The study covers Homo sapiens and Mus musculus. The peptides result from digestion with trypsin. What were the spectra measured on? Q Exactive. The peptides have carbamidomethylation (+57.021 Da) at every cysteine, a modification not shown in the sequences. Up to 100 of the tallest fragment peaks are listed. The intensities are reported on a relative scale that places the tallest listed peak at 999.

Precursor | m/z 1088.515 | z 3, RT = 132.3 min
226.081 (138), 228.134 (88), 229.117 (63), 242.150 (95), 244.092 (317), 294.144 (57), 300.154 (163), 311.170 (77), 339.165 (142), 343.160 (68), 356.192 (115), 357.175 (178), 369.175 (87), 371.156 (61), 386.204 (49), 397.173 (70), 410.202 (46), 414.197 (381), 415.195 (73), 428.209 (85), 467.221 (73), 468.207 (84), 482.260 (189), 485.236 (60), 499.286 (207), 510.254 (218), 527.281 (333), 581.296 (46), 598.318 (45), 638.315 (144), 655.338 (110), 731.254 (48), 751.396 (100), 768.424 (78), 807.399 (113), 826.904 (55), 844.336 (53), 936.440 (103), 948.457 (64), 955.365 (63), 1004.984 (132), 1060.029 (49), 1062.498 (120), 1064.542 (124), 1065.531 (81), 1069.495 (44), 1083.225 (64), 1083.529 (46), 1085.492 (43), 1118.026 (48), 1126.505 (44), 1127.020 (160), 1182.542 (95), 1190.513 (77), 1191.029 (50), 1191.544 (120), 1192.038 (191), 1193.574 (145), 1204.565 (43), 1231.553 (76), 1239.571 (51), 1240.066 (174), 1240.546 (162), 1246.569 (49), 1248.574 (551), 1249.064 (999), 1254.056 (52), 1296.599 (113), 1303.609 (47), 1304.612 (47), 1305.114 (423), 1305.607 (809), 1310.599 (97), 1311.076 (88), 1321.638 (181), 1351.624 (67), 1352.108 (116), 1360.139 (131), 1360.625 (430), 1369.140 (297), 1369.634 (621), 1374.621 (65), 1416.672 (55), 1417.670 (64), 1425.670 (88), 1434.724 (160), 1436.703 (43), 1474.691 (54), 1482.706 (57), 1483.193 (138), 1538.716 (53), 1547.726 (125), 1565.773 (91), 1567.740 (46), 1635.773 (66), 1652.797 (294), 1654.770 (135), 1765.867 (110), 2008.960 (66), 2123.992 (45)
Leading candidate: AVENIQINEEDNEISMLQEKEREFQEV
Estimated probability: 99%
Modifications: none
Bonds covered: 19 of 26
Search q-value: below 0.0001
Organism: Homo sapiens
Order taken from the database: A1-E3, R22-V27
Peak identities: 226.081 = EN-18 internal | 228.134 = NI internal | 229.117 = y2-18 | 242.150 = IQ internal | 244.092 = EN internal | 300.154 = b3 | 343.160 = VEN internal | 356.192 = NIQ internal | 357.175 = y3-18 | 386.204 = a4 | 397.173 = b4-17 | 414.197 = b4 | 415.195 = ERE internal | 485.236 = ENIQ internal | 499.286 = a5 | 510.254 = b5-17 | 527.281 = b5 | 638.315 = b6-17 | 655.338 = b6 | 751.396 = b7-17 | 768.424 = b7 | 807.399 = y6 | 826.904 = y13(2+) | 936.440 = y7 | 1004.984 = y16(2+) | 1062.498 = y17(2+) | 1064.542 = y8 | 1118.026 = y18-18(2+) | 1127.020 = y18(2+) | 1182.542 = y19-18(2+) | 1191.544 = y19(2+) | 1192.038 = y19(2+)+i | 1193.574 = y9 | 1239.571 = y20-18(2+) | 1240.066 = y20-17(2+) | 1248.574 = y20(2+) | 1296.599 = y21-17(2+) | 1303.609 = y10-18 | 1304.612 = y10-17 | 1305.114 = y21(2+) | 1305.607 = y21(2+)+i | 1321.638 = y10 | 1351.624 = b12-18 | 1360.139 = y22-18(2+) | 1360.625 = y22-17(2+) | 1369.140 = y22(2+) | 1369.634 = b12 | 1416.672 = y23-18(2+) | 1417.670 = y11-17 | 1425.670 = y23(2+) | 1434.724 = y11 | 1482.706 = y24(2+) | 1538.716 = y25-17(2+) | 1547.726 = y12-18 | 1565.773 = y12 | 1635.773 = y13-17 | 1652.797 = y13 | 1765.867 = y14 | 2008.960 = y16 | 2123.992 = y17